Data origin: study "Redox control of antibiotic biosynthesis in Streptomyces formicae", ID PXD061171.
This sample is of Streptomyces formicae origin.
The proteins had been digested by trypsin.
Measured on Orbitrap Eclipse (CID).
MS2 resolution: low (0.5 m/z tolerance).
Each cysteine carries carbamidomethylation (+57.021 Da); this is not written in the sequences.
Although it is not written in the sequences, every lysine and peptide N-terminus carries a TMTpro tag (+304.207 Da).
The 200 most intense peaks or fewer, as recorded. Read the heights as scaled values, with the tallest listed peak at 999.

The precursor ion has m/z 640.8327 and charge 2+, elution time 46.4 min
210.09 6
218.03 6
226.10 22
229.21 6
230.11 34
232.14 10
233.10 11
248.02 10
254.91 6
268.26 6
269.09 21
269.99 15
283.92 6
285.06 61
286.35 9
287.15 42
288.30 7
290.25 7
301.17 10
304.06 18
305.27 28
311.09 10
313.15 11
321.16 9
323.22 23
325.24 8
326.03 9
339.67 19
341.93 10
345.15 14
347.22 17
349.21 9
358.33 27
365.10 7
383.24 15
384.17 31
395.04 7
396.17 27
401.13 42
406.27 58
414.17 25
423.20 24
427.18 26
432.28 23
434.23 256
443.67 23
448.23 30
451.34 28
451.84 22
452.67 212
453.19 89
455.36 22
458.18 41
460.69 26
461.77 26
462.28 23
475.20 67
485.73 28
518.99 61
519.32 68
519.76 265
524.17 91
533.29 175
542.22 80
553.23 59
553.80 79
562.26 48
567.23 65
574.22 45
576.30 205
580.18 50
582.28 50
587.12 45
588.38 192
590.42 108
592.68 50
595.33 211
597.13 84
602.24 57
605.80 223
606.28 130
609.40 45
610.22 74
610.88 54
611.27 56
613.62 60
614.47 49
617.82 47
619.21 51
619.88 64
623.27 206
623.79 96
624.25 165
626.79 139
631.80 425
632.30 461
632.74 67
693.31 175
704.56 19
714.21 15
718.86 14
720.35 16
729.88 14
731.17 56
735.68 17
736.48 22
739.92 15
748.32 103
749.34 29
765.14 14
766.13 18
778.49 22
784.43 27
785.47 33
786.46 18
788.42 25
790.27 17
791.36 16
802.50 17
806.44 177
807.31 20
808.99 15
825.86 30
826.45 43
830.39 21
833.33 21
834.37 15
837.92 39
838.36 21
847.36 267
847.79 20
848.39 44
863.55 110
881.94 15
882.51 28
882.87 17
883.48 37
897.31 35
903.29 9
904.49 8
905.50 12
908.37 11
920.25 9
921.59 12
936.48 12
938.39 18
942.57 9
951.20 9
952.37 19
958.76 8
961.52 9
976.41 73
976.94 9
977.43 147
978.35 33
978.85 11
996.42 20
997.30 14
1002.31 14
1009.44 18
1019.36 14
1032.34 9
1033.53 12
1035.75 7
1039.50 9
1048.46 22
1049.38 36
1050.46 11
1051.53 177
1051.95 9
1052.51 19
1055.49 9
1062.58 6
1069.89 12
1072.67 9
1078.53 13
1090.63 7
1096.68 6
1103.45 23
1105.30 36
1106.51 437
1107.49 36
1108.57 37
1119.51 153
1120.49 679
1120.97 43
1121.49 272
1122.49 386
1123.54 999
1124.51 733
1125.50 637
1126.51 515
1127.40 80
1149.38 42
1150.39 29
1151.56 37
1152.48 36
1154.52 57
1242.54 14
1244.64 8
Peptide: EVCLGNER (near certain)
Mods: only the fixed ones
Chemical formula: C46[13C]7H90N14[15N]2O18S
Theoretical neutral mass: 1279.6515 Da
Matched intensity: 20%
Bonds covered: 7 of 7
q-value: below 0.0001
Protein's organism: Streptomyces formicae
Residues the ladder does not order: none
Fragment matches: 475.20 (y4) | 588.38 (y5) | 748.32 (y6) | 847.36 (y7) | 434.23 (b1) | 533.29 (b2) | 693.31 (b3) | 806.44 (b4) | 863.55 (b5) | 977.43 (b6) | 1106.51 (b7) | 401.13 (y3-NH3) | 458.18 (y4-NH3) | 830.39 (y7-NH3) | 788.42 (b4-H2O) | 406.27 (a1) | 631.80 (precursor-H2O^2) | 749.34 (y6+i) | 807.31 (b4+i) | 978.35 (b6+i) | 1107.49 (b7+i)